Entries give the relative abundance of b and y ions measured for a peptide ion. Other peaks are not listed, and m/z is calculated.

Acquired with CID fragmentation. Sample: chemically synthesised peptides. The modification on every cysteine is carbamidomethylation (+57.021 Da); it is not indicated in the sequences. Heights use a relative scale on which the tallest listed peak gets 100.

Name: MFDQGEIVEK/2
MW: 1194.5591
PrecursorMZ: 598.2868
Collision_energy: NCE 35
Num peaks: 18
276.155 8 y2
279.116 26 b2
375.224 13 y3
394.143 13 b3
459.232 3 y8^2
488.308 11 y4
522.202 11 b4
532.767 15 y9^2
579.223 8 b5
617.350 5 y5
674.372 45 y6
708.266 4 b6
802.430 18 y7
821.350 7 b7
917.457 100 y8
920.418 8 b8
1049.461 10 b9
1064.526 17 y9

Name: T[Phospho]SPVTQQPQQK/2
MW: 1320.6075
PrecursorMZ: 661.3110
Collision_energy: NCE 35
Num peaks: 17
275.171 6 y2
403.230 3 y3
465.174 3 b4
500.283 57 y4
527.288 100 y9^2
566.222 2 b5
570.804 6 y10^2
628.341 39 y5
694.281 5 b6
756.400 10 y6
822.339 13 b7
857.448 19 y7
956.516 7 y8
1047.451 1 b9
1053.569 4 y9
1140.601 1 y10
1175.509 2 b10

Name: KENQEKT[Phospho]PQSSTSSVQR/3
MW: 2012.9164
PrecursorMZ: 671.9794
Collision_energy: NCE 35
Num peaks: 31
258.145 3 b2
303.178 2 y2
372.188 4 b3
379.196 2 b6^2
382.698 2 y7^2
402.246 2 y3
469.703 4 b7^2
489.278 7 y4
490.244 3 y9^2
500.246 11 b4
518.229 2 b8^2
538.770 100 y10^2
576.310 18 y5
582.258 23 b9^2
625.774 7 b10^2
629.289 16 b5
677.358 5 y6
693.325 11 y12^2
757.384 35 b6
763.330 2 b13^2
764.390 30 y7
806.846 4 b14^2
851.422 49 y8
856.380 1 b15^2
878.897 14 y15^2
920.410 3 b16^2
938.398 4 b7
943.418 16 y16^2
979.480 3 y9
1035.451 1 b8
1076.533 14 y10

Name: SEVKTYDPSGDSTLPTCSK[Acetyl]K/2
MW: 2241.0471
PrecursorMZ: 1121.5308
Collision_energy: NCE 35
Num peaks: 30
404.250 1 y3
444.245 2 b4
545.293 5 b5
564.281 2 y4
590.262 2 b11^2
633.778 3 b12^2
708.356 3 b6
762.381 41 y6
823.383 59 b7
875.466 4 y7
899.912 2 y16^2
963.959 3 y17^2
976.513 3 y8
1007.468 8 b9
1013.494 18 y18^2
1048.478 2 b19^2
1063.545 21 y9
1064.490 11 b10
1078.015 4 y19^2
1179.516 12 b11
1235.594 3 y11
1266.548 2 b12
1322.626 2 y12
1367.596 3 b13
1419.678 100 y13
1480.680 19 b14
1534.705 9 y14
1697.769 5 y15
1798.816 7 y16
1925.843 2 b18

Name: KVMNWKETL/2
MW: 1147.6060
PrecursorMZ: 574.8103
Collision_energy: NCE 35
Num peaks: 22
228.171 10 b2
233.150 23 y2
237.131 1 b4^2
245.647 4 y4^2
330.170 2 b5^2
338.687 4 y5^2
359.211 19 b3
362.192 11 y3
394.218 4 b6^2
458.739 7 b7^2
461.229 15 y7^2
473.254 5 b4
490.287 29 y4
509.263 100 b8^2
659.333 26 b5
676.366 26 y5
787.428 30 b6
790.409 23 y6
916.471 14 b7
921.450 60 y7
1017.519 4 b8
1020.518 43 y8

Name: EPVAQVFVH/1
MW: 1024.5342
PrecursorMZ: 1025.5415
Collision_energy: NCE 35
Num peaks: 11
397.208 1 b4
402.214 13 y3
501.282 10 y4
525.267 5 b5
624.335 17 b6
629.341 5 y5
700.378 24 y6
771.404 37 b7
799.446 10 y7
870.472 100 b8
896.499 32 y8

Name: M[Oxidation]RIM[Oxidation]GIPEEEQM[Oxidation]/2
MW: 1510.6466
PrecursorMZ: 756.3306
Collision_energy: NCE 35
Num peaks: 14
294.112 2 y2
423.154 1 y3
552.197 2 y4
564.263 4 b4
673.808 12 b11^2
681.240 1 y5
734.369 89 b6
778.292 100 y6
948.398 4 y8
960.464 4 b8
1089.507 5 b9
1095.433 1 y9
1218.549 5 b10
1346.608 3 b11

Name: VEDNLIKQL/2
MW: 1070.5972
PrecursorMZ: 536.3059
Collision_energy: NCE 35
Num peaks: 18
229.118 24 b2
260.160 25 y2
344.145 6 b3
388.255 100 y3
406.729 2 b7^2
422.250 2 y7^2
458.188 18 b4
470.759 92 b8^2
486.772 5 y8^2
501.340 56 y4
571.272 32 b5
614.424 11 y5
684.356 63 b6
728.466 7 y6
812.451 40 b7
843.493 46 y7
940.510 36 b8
972.536 4 y8

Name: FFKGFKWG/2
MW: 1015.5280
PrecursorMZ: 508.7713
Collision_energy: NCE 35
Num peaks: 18
240.634 1 b4^2
262.119 30 y2
295.144 27 b2
297.655 2 y5^2
314.168 2 b5^2
361.703 61 y6^2
378.216 2 b6^2
390.214 11 y3
423.239 10 b3
435.237 32 y7^2
471.255 66 b7^2
480.261 21 b4
537.282 8 y4
594.303 81 y5
627.329 24 b5
722.398 100 y6
755.424 61 b6
869.467 8 y7

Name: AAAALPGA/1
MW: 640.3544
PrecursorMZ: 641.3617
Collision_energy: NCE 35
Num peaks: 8
214.119 3 b3
244.129 12 y3
285.156 13 b4
357.213 5 y4
398.240 100 b5
495.293 4 b6
499.287 2 y6
552.314 6 b7